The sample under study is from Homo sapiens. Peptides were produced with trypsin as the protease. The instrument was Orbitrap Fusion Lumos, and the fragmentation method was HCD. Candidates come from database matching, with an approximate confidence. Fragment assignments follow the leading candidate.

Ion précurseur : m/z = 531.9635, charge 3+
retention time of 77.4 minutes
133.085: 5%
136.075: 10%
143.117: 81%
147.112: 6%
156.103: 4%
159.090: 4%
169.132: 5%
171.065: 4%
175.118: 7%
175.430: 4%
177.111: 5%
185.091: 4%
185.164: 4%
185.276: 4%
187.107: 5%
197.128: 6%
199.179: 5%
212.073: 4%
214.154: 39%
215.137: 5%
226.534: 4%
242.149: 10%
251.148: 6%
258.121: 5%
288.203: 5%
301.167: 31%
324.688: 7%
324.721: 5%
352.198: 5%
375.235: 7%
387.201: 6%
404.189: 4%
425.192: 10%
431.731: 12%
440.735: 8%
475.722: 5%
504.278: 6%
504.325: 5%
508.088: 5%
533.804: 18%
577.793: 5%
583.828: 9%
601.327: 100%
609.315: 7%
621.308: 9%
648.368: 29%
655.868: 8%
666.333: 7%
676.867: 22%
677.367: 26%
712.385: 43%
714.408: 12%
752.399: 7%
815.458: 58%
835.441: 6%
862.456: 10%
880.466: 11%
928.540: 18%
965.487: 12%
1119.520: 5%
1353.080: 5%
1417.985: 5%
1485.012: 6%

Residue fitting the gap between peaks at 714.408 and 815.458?
Observed difference: 101.050. Matching residue: threonine (T). Residue mass: 101.048.

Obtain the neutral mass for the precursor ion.
M = (m/z − 1.00728) × 3 = 1592.869 Da.

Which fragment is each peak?
* 175.118 = y(1)+ +R
* 288.203 = y(2)+ +L
* 375.235 = y(3)+ +S
* 504.278 = y(4)+ +E
* 601.327 = y(5)+ +P
* 301.167 = y(5)++
* 714.408 = y(6)+ +I
* 815.458 = y(7)+ +T
* 928.540 = y(8)+ +I
* 583.828 = y(10)++ +TH
* 676.867 = y(11)++ +W
* 712.385 = y(12)++ +A
* 242.149 = b(2)+ +[Carbamidomethyl]-IA
* 666.333 = b(5)+ +WTH
* 880.466 = b(7)+ +IT
* 440.735 = b(7)++
* 862.456 = b(7)-H2O+
* 431.731 = b(7)-H2O++
* 143.117 = a(1)+
* 214.154 = a(2)+
* 197.128 = IT-H2O internal
* 215.137 = IT internal
* 251.148 = HI internal
* 258.121 = AW internal
* 352.198 = THI internal
* 425.192 = WTH internal
* 159.090 = immonium W
* 677.367 = y(11)++ 13C

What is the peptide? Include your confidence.
[Carbamidomethyl]-IAWTHITIPESLR, 0.85; else anything else, 0.15

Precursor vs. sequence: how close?
Theory gives m/z 531.9631; the error is then +0.7 ppm.

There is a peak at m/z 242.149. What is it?
m/z 242.149 is assigned as b(2)+, that is, the first 2 residues (IA), charge 1+.

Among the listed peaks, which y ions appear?
y1, y2, y3, y4, y5, y6, y7, y8, y10, y11 and y12.